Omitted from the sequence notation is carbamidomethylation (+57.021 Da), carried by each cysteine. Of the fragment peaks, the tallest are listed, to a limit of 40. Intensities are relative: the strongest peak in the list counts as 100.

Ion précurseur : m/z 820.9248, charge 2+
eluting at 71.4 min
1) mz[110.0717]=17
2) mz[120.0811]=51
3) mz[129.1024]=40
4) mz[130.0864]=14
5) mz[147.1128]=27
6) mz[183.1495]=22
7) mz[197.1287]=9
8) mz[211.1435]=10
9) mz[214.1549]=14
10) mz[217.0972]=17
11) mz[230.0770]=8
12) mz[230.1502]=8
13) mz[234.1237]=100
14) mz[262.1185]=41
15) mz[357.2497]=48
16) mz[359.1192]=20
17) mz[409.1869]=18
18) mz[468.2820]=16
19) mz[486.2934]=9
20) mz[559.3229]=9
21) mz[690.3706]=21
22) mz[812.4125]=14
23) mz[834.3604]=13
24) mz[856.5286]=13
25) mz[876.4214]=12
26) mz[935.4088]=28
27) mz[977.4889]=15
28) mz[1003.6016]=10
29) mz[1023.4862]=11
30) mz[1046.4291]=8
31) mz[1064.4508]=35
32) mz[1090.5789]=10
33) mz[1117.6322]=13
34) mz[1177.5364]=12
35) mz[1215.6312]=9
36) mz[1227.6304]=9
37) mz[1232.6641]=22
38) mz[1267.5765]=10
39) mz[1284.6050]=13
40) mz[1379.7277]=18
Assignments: 147.1128 = y1 +K, 357.2497 = y3 +PI, 486.2934 = y4 +E, 856.5286 = y7 +NKK, 1003.6016 = y8 +F, 1117.6322 = y9 +N, 559.3229 = y9++, 1232.6641 = y10 +D, 1379.7277 = y11 +F, 690.3706 = y11++, 262.1185 = b2 +NF, 409.1869 = b3 +F, 1284.6050 = b10, 129.1024 = y1-H2O, 130.0864 = y1-NH3, 468.2820 = y4-H2O, 1215.6312 = y10-NH3, 1267.5765 = b10-NH3, 234.1237 = a2, 812.4125 = precursor-NH3++, 183.1495 = internal PI-CO, 211.1435 = internal PI, 230.0770 = internal DN, 120.0811 = immonium F
Sequences that fit:
1. NFFDNFNKKEPIK (prob. 0.99)
Modifications: none | Calculated mass: 1639.8358 Da | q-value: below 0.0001 | From protein: YceI-like domain protein (HCBAA847_2166, A0AAI8MQV1) | Location: 90-102 | Taxon: Helicobacter cinaedi

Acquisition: The biological material was derived from Helicobacter cinaedi CCUG 18818 = ATCC BAA-847. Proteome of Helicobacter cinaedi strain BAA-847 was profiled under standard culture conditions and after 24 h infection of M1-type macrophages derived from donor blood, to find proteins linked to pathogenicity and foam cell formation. Proteins were subjected to digestion with trypsin. The spectra were recorded on Q Exactive HF.